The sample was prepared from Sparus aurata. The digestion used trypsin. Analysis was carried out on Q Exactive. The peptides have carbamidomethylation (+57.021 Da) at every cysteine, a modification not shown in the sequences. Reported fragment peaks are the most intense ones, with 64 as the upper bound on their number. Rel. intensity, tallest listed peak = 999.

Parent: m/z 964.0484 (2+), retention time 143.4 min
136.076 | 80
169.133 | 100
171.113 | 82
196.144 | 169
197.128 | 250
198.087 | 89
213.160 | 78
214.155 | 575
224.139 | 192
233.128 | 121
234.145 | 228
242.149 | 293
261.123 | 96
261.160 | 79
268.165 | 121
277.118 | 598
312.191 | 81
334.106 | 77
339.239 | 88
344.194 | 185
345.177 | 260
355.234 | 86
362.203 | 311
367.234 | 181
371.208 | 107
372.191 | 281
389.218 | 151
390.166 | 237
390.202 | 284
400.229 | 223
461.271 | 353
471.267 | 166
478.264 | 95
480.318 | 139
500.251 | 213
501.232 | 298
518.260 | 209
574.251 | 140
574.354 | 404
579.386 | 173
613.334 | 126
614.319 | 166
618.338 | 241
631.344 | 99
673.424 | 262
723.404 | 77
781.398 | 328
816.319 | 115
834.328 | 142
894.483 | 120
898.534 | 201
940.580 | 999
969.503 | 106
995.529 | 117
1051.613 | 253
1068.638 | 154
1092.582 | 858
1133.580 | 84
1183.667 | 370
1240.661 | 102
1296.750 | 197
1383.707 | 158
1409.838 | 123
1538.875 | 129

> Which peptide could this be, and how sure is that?
- QIFELLDQPGLVLVQSK: confident, 99%

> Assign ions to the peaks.
171.113 internal GL
213.160 internal LV
214.155 a2
224.139 b2-H2O
234.145 y2
242.149 b2
261.160 internal IF
268.165 internal PGL
277.118 internal FE
344.194 y3-H2O
345.177 y3-NH3
362.203 y3
367.234 internal PGLV
371.208 b3-H2O
372.191 b3-NH3
389.218 b3
390.202 internal IFE
461.271 y4
480.318 internal PGLVL
500.251 b4-H2O
501.232 b4-NH3
518.260 b4
574.354 y5
579.386 internal PGLVLV
613.334 b5-H2O
614.319 b5-NH3
631.344 b5
673.424 y6
940.580 y9
969.503 b8-H2O
1051.613 y10-NH3
1068.638 y10
1183.667 y11
1296.750 y12
1409.838 y13
1538.875 y14

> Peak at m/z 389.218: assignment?
m/z 389.218 corresponds to b3, i.e. the first 3 residues (QIF), charge 1+.

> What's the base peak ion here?
m/z 940.580 is labelled y9, which refers to the last 9 residues (PGLVLVQSK), charge 1+.

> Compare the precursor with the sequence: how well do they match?
Taking 964.0486 as the calculated m/z, the error equals -0.2 ppm.

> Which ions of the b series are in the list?
b2, b3, b4 and b5.